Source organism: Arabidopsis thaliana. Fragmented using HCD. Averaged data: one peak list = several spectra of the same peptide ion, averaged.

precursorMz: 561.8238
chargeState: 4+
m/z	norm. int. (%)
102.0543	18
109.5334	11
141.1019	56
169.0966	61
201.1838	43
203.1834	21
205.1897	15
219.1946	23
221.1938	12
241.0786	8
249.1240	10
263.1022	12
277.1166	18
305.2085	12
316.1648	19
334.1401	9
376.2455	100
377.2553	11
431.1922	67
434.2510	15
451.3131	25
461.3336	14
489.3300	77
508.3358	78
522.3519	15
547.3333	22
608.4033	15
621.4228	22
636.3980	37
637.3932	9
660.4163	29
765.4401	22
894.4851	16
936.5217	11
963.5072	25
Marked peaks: 451.31: y1, 508.34: y2, 621.42: y3, 376.25: b1, 489.33: b2, 636.40: b3, 765.44: b4, 894.49: b5, 963.51: b6-H2O, 461.33: a2, 608.40: a3, 141.10: int(PA-CO), 169.10: int(PA), 249.12: int(FE-CO), 263.10: int(FD), 277.12: int(FE), 316.16: int(PAF), 334.14: int(AFD), 431.19: int(PAFD), 102.05: imm(E), 305.21: intact tag, 377.26: b1 iso1, 637.39: b3 iso1
Potential peptides: {"[iTRAQ8plex]-ALFEESIPAFDVLGK[iTRAQ8plex]": 0.99}
Formula: C91[13C]14H166N22[15N]2O29
Calculated monoisotopic mass: 2243.2663 Da
Cleavages seen: 8 of 14
Source protein: Glyoxylate/succinic semialdehyde reductase 1 (GLYR1, Q9LSV0)
Location: 141-155
Order not shown by the fragments: S6-V12